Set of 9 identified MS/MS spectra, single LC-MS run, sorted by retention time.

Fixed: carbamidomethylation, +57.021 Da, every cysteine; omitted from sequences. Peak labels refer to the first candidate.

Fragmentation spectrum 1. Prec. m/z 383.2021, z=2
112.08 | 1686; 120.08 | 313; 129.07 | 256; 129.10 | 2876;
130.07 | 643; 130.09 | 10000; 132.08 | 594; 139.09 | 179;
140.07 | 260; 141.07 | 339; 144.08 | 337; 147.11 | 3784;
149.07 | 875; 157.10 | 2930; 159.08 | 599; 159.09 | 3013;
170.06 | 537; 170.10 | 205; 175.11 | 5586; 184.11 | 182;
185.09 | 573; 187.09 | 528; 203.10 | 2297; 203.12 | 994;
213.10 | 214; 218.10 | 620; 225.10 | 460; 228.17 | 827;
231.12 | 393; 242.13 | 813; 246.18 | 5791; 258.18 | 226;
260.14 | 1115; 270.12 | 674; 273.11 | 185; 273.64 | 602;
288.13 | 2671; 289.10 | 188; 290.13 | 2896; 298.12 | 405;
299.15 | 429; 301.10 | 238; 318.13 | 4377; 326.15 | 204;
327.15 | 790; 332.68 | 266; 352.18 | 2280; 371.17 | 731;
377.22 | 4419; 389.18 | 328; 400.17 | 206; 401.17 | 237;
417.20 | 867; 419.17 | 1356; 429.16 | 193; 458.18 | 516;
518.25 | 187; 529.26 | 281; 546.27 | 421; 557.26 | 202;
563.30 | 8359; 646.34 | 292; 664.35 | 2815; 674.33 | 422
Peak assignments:
- 130.09: y1-NH3
- 563.30: y4
- 246.18: y2
- 175.11: a2
- 377.22: y3
- 318.13: int WM
- 147.11: y1
- 159.09: immonium W
- 290.13: int WM-CO
- 129.10: y1-H2O
- 664.35: y5
- 288.13: int TW
- 203.10: b2
- 419.17: int TWM
- 260.14: int TW-CO
- 203.12: int MV-CO
- 417.20: int WMV
- 228.17: y2-H2O
- 371.17: b3-H2O
- 270.12: int TW-H2O
- 273.64: y4-NH3(2+)
- 185.09: b2-H2O
- 546.27: y4-NH3
- 231.12: int MV
- 389.18: b3
- 646.34: y5-H2O
- 332.68: y5(2+)
- 401.17: int TWM-H2O
- 518.25: int TWMV
Possible peptides:
1. TTWMVK (confident, 99%)
Modifications: none | Monoisotopic mass: 764.3891 Da | Order not shown by the fragments: none

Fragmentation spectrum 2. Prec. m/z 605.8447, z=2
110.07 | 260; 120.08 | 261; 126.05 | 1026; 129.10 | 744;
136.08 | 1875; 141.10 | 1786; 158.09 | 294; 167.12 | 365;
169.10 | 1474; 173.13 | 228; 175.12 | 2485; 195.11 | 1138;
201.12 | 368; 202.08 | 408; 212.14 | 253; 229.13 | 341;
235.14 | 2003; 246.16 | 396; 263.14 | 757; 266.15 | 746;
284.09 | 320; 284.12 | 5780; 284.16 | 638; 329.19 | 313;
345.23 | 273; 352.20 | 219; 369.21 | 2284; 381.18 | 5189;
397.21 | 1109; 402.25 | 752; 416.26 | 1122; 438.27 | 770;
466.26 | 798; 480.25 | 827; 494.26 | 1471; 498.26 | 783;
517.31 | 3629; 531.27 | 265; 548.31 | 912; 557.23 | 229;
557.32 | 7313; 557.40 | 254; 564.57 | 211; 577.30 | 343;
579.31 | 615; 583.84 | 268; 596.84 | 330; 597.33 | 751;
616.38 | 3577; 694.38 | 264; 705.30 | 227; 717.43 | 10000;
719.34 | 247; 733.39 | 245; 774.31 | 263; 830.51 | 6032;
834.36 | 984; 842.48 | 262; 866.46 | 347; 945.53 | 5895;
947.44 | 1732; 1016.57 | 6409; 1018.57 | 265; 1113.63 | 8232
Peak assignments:
- 717.43: y7
- 1113.63: y11
- 557.32: y11(2+)
- 1016.57: y10
- 830.51: y8
- 945.53: y9
- 284.12: int PAN[Deamidated]
- 381.18: b4
- 517.31: y5
- 616.38: y6
- 175.12: y1
- 141.10: int PA-CO
- 169.10: int PA
- 494.26: b5
- 195.11: b2
- 416.26: y4
- 397.21: int PAN[Deamidated]I
- 548.31: y11-H2O(2+)
- 466.26: a5
- 498.26: int PAN[Deamidated]IT
- 597.33: parent-NH3(2+)
- 266.15: b3
- 246.16: y2
- 201.12: int TV
- 167.12: a2
- 866.46: b9
- 577.30: b6-H2O
- 229.13: y2-NH3
- 596.84: parent-H2O(2+)
- 158.09: y1-NH3
- 345.23: y3
- 1018.57: b11-H2O
- 694.38: b7
- 173.13: int TV-CO
Possible peptides:
1. PPAN[Deamidated]ITVTAVAR (confident, 99%)
Modifications: deamidation on N4 | Monoisotopic mass: 1209.6717 Da | Order not shown by the fragments: none

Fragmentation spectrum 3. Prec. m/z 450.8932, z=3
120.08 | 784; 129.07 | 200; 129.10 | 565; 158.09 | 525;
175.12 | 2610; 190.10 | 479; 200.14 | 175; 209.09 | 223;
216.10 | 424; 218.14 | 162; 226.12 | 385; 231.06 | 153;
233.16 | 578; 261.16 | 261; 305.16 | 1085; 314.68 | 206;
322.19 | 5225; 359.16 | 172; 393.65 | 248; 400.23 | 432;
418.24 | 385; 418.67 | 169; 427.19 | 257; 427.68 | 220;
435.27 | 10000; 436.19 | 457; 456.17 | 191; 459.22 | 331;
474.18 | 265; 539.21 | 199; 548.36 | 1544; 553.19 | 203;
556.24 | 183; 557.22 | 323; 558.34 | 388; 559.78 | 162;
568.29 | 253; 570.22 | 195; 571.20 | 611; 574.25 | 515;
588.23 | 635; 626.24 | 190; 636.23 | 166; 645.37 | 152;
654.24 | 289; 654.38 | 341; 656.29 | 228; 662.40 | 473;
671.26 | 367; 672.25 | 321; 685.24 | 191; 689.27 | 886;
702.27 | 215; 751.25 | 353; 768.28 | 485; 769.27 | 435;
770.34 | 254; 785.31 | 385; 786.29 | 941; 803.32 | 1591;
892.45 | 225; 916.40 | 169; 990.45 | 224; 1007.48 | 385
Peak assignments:
- 435.27: y3
- 322.19: y2
- 175.12: y1
- 803.32: b7
- 548.36: y4
- 305.16: y2-NH3
- 786.29: b7-NH3
- 689.27: b6
- 120.08: immonium F
- 233.16: int LF-CO
- 158.09: y1-NH3
- 574.25: b5
- 662.40: y5
- 216.10: b2
- 418.24: y3-NH3
- 785.31: b7-H2O
- 1007.48: y8
- 671.26: b6-H2O
- 459.22: b4
- 557.22: b5-NH3
- 672.25: b6-NH3
- 474.18: int KDDD
- 261.16: int LF
- 568.29: y9(2+)
- 393.65: b7-NH3(2+)
- 892.45: y7
- 990.45: y8-NH3
- 556.24: b5-H2O
- 359.16: int KDD
- 916.40: b8
- 559.78: y9-NH3(2+)
- 218.14: y3(2+)
- 231.06: int DD
- 645.37: y5-NH3
Possible peptides:
1. TNKDDDNILFR (confident, 99%)
Modifications: none | Monoisotopic mass: 1349.6575 Da | Order not shown by the fragments: T1-N2

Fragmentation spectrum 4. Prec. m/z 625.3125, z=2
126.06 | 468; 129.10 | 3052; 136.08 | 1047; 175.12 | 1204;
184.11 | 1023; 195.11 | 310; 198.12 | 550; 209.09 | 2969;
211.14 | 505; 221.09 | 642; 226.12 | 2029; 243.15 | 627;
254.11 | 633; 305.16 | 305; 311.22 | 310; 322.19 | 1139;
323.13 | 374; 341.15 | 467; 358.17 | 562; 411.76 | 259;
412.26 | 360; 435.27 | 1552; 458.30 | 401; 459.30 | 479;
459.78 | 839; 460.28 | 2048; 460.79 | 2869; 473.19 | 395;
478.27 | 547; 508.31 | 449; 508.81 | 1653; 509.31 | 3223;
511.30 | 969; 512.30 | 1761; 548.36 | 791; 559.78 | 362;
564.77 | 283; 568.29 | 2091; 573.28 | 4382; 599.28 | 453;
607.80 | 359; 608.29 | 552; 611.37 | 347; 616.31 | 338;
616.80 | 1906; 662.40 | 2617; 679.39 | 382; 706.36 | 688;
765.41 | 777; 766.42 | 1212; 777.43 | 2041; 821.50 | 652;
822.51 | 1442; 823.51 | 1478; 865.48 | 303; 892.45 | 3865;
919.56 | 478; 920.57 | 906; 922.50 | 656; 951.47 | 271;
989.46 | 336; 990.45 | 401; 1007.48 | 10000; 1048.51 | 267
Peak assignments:
- 1007.48: y8
- 892.45: y7
- 662.40: y5
- 568.29: y9(2+)
- 777.43: y6
- 226.12: b2-NH3
- 616.80: parent-NH3(2+)
- 435.27: y3
- 175.12: y1
- 322.19: y2
- 548.36: y4
- 243.15: b2
- 358.17: b3
- 341.15: b3-NH3
- 990.45: y8-NH3
- 559.78: y9-NH3(2+)
- 616.31: parent-H2O(2+)
- 989.46: y8-H2O
- 305.16: y2-NH3
Possible peptides:
1. NKDDDNILFR (confident, 99%)
Modifications: none | Monoisotopic mass: 1248.6099 Da | Order not shown by the fragments: none

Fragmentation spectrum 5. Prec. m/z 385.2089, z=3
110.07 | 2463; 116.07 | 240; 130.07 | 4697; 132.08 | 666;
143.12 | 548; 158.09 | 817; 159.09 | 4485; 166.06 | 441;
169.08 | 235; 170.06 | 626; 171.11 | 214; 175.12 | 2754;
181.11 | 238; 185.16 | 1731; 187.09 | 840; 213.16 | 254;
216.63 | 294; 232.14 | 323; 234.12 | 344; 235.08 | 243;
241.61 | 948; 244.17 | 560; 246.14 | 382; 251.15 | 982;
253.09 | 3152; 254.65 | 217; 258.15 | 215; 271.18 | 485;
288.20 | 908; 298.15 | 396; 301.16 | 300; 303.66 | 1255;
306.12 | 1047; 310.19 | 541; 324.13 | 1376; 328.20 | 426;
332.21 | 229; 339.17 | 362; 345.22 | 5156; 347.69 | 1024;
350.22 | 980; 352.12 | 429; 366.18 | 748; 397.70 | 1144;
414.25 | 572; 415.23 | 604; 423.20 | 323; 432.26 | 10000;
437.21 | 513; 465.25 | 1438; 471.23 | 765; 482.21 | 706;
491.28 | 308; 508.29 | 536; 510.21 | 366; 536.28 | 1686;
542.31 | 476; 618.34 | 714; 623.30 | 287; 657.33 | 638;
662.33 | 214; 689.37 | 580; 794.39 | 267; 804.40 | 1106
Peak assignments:
- 432.26: y4
- 345.22: y3
- 159.09: immonium W
- 253.09: int HD
- 175.12: y1
- 110.07: immonium H
- 185.16: a2
- 536.28: b5
- 324.13: int HDA
- 804.40: y7
- 251.15: int IH
- 350.22: b3
- 288.20: y2
- 158.09: y1-NH3
- 471.23: y8(2+)
- 366.18: int IHD
- 618.34: y5
- 415.23: y4-NH3
- 689.37: y6
- 414.25: y4-H2O
- 143.12: int GL-CO
- 508.29: a5
- 437.21: int IHDA
- 271.18: y2-NH3
- 328.20: y3-NH3
- 510.21: int HDAW
- 301.16: y5-NH3(2+)
- 216.63: y4(2+)
- 213.16: b2
- 332.21: b3-H2O
- 258.15: int SGL
- 171.11: int GL
Possible peptides:
1. VIHDAWSGLR (confident, 99%)
Modifications: none | Monoisotopic mass: 1152.6040 Da | Order not shown by the fragments: V1-I2

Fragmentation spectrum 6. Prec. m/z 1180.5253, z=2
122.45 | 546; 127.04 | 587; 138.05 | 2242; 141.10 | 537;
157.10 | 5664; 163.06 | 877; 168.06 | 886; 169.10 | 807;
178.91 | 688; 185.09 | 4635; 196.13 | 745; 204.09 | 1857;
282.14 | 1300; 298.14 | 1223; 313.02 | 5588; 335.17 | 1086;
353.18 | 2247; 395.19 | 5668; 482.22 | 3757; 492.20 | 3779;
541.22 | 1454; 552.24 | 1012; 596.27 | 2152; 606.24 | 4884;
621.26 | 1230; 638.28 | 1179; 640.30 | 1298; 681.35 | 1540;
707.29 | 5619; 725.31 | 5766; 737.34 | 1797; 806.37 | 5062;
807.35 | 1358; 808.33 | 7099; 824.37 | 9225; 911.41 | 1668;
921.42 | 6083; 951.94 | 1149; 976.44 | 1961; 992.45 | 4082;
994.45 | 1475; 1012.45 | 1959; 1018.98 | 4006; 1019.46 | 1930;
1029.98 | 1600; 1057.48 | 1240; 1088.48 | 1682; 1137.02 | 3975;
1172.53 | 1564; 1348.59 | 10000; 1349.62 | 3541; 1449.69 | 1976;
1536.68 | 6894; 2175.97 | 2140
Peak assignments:
- 1348.59: y12
- 824.37: b8
- 808.33: y7
- 1536.68: y14
- 921.42: y8
- 725.31: b7
- 395.19: int PPAE
- 157.10: a2
- 707.29: y6
- 806.37: b8-H2O
- 606.24: y5
- 185.09: b2
- 992.45: y9
- 1137.02: y21(2+)
- 492.20: y4
- 482.22: b5
- 353.18: b4
- 596.27: b6
- 2175.97: y20
- 1012.45: b10
- 1088.48: y20(2+)
- 911.41: b9
- 994.45: b10-H2O
- 807.35: b8-NH3
- 282.14: b3
- 298.14: int PAE
- 638.28: int PPAENE
- 335.17: b4-H2O
- 169.10: int PA
- 141.10: int PA-CO
Possible peptides:
1. SPPAENEVSTPMQALTTNKDDD (fairly confident, 90%)
Modifications: none | Monoisotopic mass: 2359.0485 Da | Order not shown by the fragments: P11-Q13, K19-D22

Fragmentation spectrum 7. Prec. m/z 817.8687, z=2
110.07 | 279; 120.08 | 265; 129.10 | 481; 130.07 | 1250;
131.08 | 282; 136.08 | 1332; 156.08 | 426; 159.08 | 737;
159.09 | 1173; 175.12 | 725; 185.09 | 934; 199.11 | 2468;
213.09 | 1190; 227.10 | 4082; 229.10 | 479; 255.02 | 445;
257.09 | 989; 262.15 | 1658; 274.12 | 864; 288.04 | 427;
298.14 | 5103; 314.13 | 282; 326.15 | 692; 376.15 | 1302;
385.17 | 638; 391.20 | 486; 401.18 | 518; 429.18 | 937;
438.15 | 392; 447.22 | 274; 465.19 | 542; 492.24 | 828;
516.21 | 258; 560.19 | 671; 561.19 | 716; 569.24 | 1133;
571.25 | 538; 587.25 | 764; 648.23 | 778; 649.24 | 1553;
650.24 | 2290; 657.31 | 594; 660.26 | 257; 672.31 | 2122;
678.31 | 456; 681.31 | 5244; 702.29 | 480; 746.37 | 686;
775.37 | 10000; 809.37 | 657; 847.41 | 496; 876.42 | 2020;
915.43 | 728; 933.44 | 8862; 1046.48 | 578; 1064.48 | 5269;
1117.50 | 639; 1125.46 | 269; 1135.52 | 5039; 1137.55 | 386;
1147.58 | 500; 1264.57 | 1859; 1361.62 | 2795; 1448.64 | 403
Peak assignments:
- 775.37: y6
- 933.44: y8
- 1064.48: y9
- 681.31: y12(2+)
- 298.14: int PEA
- 1135.52: y10
- 227.10: int PE
- 1361.62: y12
- 199.11: int TP
- 672.31: y12-H2O(2+)
- 876.42: y7
- 1264.57: y11
- 262.15: y2
- 159.09: immonium W
- 429.18: int PEAM
- 185.09: int SP
- 274.12: b2
- 492.24: y4
- 587.25: int PEAMGT
- 159.08: int GT
- 915.43: y8-H2O
- 175.12: y1
- 1117.50: y10-H2O
- 385.17: int SPEA
- 1046.48: y9-H2O
- 571.25: b5
- 391.20: y3
- 702.29: b6
- 1448.64: y13
- 131.08: int GT-CO
- 314.13: int SPE
Possible peptides:
1. WSPEAMGTPWTESR (confident, 99%)
Modifications: none | Monoisotopic mass: 1633.7195 Da | Order not shown by the fragments: P9-W10

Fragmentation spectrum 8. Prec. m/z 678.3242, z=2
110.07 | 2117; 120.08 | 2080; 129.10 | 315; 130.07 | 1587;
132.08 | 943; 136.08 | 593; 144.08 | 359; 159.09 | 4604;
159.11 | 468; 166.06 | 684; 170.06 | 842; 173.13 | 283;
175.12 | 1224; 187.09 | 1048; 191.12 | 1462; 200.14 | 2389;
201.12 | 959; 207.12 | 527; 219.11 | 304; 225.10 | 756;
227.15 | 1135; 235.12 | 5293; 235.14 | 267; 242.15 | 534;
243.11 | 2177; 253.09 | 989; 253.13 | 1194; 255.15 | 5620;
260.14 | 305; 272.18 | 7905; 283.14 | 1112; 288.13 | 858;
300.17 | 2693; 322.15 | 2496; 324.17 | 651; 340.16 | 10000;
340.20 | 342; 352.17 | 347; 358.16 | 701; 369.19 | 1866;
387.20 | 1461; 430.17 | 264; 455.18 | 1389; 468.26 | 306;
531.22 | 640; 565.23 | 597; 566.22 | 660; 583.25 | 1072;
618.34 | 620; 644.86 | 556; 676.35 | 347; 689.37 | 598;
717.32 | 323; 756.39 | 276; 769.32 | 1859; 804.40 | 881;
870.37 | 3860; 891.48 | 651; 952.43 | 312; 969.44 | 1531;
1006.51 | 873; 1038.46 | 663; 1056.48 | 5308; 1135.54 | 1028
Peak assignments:
- 340.16: y3
- 272.18: a2
- 1056.48: y9
- 235.12: int PH
- 159.09: immonium W
- 870.37: y7
- 300.17: b2
- 322.15: y3-H2O
- 243.11: y2
- 110.07: immonium H
- 369.19: b3-H2O
- 769.32: y6
- 969.44: y8
- 387.20: b3
- 455.18: y4
- 583.25: y5
- 201.12: int LS
- 288.13: int TW
- 225.10: y2-H2O
- 1038.46: y9-H2O
- 566.22: y5-NH3
- 531.22: int TWQD
- 565.23: y5-H2O
- 207.12: int PH-CO
- 468.26: b4-H2O
- 260.14: int TW-CO
- 173.13: int LS-CO
- 430.17: int WQD
Possible peptides:
1. WLSVTWQDPHS (confident, 99%)
Modifications: none | Monoisotopic mass: 1354.6306 Da | Order not shown by the fragments: W1-L2, H10-S11

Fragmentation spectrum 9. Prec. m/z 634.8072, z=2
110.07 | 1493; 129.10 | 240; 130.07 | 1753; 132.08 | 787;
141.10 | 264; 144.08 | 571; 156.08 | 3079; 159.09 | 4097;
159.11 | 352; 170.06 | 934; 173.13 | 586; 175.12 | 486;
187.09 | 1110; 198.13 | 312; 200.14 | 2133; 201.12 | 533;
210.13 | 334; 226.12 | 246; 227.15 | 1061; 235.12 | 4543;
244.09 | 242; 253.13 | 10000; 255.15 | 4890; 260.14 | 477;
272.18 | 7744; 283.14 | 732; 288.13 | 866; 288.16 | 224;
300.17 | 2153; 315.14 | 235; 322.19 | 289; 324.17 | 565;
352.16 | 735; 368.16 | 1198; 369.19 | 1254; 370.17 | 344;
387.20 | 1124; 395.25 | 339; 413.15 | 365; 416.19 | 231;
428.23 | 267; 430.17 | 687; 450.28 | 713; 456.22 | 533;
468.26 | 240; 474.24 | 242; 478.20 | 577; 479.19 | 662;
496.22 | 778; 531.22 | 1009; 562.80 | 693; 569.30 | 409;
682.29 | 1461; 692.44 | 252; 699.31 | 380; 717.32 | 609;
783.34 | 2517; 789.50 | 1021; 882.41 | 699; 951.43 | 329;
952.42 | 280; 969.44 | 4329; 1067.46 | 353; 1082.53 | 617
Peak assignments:
- 253.13: y2
- 272.18: a2
- 235.12: y2-H2O
- 969.44: y8
- 159.09: immonium W
- 156.08: y1
- 783.34: y6
- 300.17: b2
- 110.07: immonium H
- 682.29: y5
- 369.19: b3-H2O
- 368.16: y3
- 387.20: b3
- 531.22: int TWQD
- 496.22: y4
- 882.41: y7
- 430.17: int WQD
- 479.19: y4-NH3
- 1082.53: y9
- 173.13: int LS-CO
- 478.20: y4-H2O
- 201.12: int LS
- 569.30: b5-H2O
- 951.43: y8-H2O
- 952.42: y8-NH3
- 474.24: int SVTW
- 244.09: int QD
- 468.26: b4-H2O
- 315.14: int WQ
- 416.19: int TWQ
- 288.16: int SVT
Possible peptides:
1. WLSVTWQDPH (confident, 99%)
Modifications: none | Monoisotopic mass: 1267.5986 Da | Order not shown by the fragments: none

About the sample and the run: Material from Homo sapiens was analysed. Fragmentation mode: HCD.